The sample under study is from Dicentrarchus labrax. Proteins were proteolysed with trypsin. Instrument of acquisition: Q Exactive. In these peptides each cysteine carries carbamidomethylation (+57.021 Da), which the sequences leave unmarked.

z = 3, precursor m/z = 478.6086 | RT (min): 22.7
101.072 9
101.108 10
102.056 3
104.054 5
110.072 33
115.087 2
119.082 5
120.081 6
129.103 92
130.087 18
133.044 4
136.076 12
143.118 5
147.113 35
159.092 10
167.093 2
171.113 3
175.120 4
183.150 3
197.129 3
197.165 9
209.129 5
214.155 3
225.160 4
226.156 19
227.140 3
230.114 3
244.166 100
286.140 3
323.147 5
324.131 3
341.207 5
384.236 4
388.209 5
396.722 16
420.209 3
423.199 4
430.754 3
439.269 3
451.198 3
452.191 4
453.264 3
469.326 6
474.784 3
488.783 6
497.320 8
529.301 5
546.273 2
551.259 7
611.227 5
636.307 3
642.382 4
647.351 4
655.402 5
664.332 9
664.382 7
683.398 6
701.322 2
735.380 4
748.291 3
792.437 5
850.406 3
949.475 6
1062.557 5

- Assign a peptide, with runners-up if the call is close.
  1) KIVEGHQIAVDPK: 99%

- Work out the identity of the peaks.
  y1 147.113 | y2 244.166 | y5 529.301 | y6 642.382 | b6 664.382 | b7 792.437 | b7^2+ 396.722 | b8^2+ 453.264 | b9^2+ 488.783 | y1-18 129.103 | y1-17 130.087 | y2-18 226.156 | y2-17 227.140 | b2-17 225.160 | b6-17 647.351 | b7-17^2+ 388.209 | a1 101.108 | internal AV-28 143.118 | internal AV 171.113 | internal VEG 286.140 | internal GHQ 323.147 | internal EGH 324.131 | internal VEGH 423.199 | internal EGHQ 452.191 | Imm-Q 101.072 | Imm-E 102.056 | Imm-H 110.072